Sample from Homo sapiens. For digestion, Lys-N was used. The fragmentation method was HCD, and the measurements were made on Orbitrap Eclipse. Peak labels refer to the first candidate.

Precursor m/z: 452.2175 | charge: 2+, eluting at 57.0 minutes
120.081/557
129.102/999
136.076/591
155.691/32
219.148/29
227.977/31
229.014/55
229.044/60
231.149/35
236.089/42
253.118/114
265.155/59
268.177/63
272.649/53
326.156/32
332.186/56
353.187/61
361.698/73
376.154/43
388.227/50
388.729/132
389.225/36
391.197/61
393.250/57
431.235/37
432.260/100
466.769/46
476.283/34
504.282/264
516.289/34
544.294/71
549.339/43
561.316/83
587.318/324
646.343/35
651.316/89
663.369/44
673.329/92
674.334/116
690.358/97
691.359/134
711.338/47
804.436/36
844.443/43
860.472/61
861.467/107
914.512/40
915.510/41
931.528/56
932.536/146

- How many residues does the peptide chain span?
  Residues: 7.

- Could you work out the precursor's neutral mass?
  902.420 Da = 2 × (m/z − 1.00728).

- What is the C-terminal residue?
  Alanine (A).

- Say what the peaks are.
  Y immonium = 136.076, F immonium = 120.081, b5-CH4SO = 587.318, b4 = 504.282, y2 = 253.118, b5 = 651.316, b3 = 391.197, y6-CH4SO = 711.338, internal-DLM[Oxidation] = 376.154, a4 = 476.283

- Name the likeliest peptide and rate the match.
  KFDLM[Oxidation]YA, probability 90%
Probably mixed in: KRFEELGVKFV (3+, m/z 451.26): y2 = 265.155, y3 = 393.250, y5 = 549.339, b4 = 561.316, b5 = 690.358